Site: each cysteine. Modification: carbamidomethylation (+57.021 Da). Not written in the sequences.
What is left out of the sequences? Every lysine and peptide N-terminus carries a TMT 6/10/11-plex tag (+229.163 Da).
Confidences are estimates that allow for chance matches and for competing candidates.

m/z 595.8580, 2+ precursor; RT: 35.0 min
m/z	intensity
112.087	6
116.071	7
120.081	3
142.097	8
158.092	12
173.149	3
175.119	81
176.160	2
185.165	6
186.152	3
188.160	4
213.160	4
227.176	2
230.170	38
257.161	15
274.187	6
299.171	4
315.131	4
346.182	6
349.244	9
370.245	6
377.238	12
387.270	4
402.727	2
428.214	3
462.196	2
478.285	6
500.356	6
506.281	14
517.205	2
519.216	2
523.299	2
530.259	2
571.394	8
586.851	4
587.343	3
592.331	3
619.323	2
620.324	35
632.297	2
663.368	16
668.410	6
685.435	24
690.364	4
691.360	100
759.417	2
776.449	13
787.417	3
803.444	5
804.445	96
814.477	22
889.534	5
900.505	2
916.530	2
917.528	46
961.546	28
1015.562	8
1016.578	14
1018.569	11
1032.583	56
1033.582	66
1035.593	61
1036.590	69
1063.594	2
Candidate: FQ(+0.98)NALLVR (toss-up) or FQ(+0.98)NALIVR (toss-up)
Leucine and isoleucine cannot be told apart here.
Peak annotations (top candidate): 175.119 y1+, 274.187 y2+, 387.270 y3+, 500.356 y4+, 571.394 y5+, 685.435 y6+, 814.477 y7+, 377.238 b1+, 506.281 b2+, 620.324 b3+, 691.360 b4+, 804.445 b5+, 917.528 b6+, 158.092 y1-NH3+, 257.161 y2-NH3+, 370.245 y3-NH3+, 668.410 y6-NH3+, 787.417 b5-NH3+, 900.505 b6-NH3+, 349.244 a1+, 478.285 a2+, 592.331 a3+, 663.368 a4+, 776.449 a5+, 889.534 a6+, 586.851 precursor-H2O++, 587.343 precursor-NH3++, 185.165 int(LV-CO), 213.160 int(LV), 227.176 int(LL), 299.171 int(NAL), 315.131 int(Q(+0.98)NA), 428.214 int(Q(+0.98)NAL), 112.087 immonium R-NH3, 120.081 immonium F, 230.170 cleaved tag

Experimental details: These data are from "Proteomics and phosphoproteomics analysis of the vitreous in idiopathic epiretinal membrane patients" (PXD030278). The sample analysed here came from Homo sapiens. Vitreous lysed with protease and phosphatase inhibitors, acetone-precipitated, trypsin-digested, TMT-labelled, high-pH RP fractionated into 9 fractions, IMAC phosphopeptide enrichment; nanoLC-MS/MS on Orbitrap Exploris 480 with FAIMS, DDA HCD. The sample: material: vitreous humor. The proteins underwent trypsin digestion. Setup: Orbitrap Exploris 480, HCD.